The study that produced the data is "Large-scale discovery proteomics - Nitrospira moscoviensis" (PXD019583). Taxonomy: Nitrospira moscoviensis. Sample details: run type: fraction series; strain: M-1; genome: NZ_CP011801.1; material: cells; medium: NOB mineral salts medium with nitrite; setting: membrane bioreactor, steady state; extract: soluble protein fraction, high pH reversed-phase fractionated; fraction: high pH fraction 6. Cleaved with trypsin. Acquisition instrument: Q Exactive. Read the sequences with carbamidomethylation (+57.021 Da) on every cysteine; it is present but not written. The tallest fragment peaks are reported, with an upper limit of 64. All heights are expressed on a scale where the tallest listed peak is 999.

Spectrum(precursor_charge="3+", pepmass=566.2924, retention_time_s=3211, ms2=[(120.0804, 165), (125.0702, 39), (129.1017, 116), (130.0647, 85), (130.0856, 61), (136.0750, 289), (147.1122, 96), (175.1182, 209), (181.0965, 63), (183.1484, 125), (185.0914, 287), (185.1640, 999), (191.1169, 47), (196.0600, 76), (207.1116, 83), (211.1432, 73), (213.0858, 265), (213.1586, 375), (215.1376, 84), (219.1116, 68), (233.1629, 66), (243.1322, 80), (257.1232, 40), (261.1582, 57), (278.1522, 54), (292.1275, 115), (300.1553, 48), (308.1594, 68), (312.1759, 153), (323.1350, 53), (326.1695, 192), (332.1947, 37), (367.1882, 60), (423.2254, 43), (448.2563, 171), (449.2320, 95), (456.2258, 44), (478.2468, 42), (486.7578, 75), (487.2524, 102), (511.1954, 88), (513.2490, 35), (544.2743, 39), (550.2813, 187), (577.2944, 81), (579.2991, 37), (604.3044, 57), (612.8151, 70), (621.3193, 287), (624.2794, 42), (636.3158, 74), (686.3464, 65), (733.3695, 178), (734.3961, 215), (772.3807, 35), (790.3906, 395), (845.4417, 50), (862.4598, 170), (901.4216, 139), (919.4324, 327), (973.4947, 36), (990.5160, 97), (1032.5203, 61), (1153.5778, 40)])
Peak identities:
- y1, 175.12
- y2, 312.18
- y3, 449.23
- y4, 550.28
- y5, 621.32
- y6, 734.40
- y7, 862.46
- y8, 990.52
- y9, 1153.58
- y9^2, 577.29
- y10^2, 612.82
- y11^2, 686.35
- b2, 213.09
- b3, 326.17
- b5, 544.27
- y8-17, 973.49
- y8-18^2, 486.76
- y8-17^2, 487.25
- y10-17^2, 604.30
- b3-18, 308.16
- a2, 185.09
- int PL-28, 183.15
- int FA-28, 191.12
- int PL, 211.14
- int FA, 219.11
- int LF-28, 233.16
- int QQ, 257.12
- int LF, 261.16
- int YQ, 292.13
- int LFA, 332.19
- immonium F, 120.08
- immonium Y, 136.08
Rank 1: DPLFAYQQLATHHR (prob. 90%)
Mods: none; Precursor mass error: +4.3 ppm; Intensity explained: 48%; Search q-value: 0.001; Source protein: UDP-N-acetylmuramoyl-tripeptide--D-alanyl-D-alanine ligase (murF, A0A0K2G873); Protein's organism: Nitrospira moscoviensis; Measured neutral mass: 1695.855 Da